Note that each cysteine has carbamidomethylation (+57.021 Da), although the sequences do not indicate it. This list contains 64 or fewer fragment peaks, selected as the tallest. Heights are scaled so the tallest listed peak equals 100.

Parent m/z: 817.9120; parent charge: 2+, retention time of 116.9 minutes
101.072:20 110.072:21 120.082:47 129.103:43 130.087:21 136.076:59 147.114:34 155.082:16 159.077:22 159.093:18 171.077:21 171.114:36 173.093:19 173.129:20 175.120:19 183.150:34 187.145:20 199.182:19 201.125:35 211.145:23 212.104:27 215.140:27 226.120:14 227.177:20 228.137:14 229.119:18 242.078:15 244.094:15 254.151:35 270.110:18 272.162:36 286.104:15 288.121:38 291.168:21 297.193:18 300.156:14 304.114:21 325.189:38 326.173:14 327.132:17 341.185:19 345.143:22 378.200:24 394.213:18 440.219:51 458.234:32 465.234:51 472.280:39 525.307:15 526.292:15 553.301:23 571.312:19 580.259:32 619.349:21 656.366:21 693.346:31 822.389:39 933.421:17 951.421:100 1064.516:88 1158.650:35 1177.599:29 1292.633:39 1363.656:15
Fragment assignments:
y10 1064.52
b5-H2O 440.22
y5 465.23
y1-H2O 129.10
y12 1292.63
y8 822.39
b4-H2O 325.19
internal TAD 288.12
b3 272.16
b2 171.11
b3-H2O 254.15
internal DL-CO 201.13
y1 147.11
y6 580.26
y7 693.35
y11 1177.60
y4 378.20
b6-H2O 553.30
internal GTAD 345.14
internal GT 159.08
y3 291.17
y1-NH3 130.09
internal LI 227.18
internal LI-CO 199.18
internal TA 173.09
b6 571.31
internal DL 229.12
internal TAD-H2O 270.11
y9-H2O 933.42
internal TA-H2O 155.08
y13 1363.66
internal ADL 300.16
Best match: LGTADLIEELDSSGSK, 99%
PTMs: none | Molecular formula: C68H115N17O29 | Theoretical neutral mass: 1633.8047 Da | Precursor mass error: +2.9 ppm | Intensity explained: 54% | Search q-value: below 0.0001 | Protein match: T-complex protein 1 subunit delta (CAALFM_C402780WA, A0A1D8PLN3) | Position in protein: 360-375 | Protein's organism: Candida albicans

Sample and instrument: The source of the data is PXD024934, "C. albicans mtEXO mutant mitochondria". Sample source (organism): Candida albicans. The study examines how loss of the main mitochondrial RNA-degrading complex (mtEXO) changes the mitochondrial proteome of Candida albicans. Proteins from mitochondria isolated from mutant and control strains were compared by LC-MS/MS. The sample: material: isolated mitochondria; extract: FASP trypsin digest. Peptides were produced with trypsin as the protease. The fragmentation method was HCD, and the measurements were made on LTQ Orbitrap Elite.